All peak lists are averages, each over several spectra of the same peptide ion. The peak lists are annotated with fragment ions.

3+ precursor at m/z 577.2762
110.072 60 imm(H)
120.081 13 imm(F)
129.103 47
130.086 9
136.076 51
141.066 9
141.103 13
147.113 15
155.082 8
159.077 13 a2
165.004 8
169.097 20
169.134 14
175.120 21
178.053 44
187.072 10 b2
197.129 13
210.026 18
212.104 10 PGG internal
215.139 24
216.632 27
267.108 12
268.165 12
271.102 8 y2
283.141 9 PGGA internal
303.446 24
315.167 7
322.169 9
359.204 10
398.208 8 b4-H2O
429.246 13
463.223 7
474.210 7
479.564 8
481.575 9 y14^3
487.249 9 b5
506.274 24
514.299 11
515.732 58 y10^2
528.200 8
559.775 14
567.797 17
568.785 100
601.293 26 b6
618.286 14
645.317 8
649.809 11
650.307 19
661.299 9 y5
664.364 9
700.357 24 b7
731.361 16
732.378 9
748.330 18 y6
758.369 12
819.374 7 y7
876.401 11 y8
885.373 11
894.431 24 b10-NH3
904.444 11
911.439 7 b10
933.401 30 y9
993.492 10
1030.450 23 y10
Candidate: ADTKANVPGGASFKDHD (confident, 99%)
Calculated mass: 1728.8067 Da; Order taken from the database: A1-D2, K4-A5, F13-D15, H16-D17

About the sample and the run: organism=Escherichia coli. Precursors were fragmented using HCD.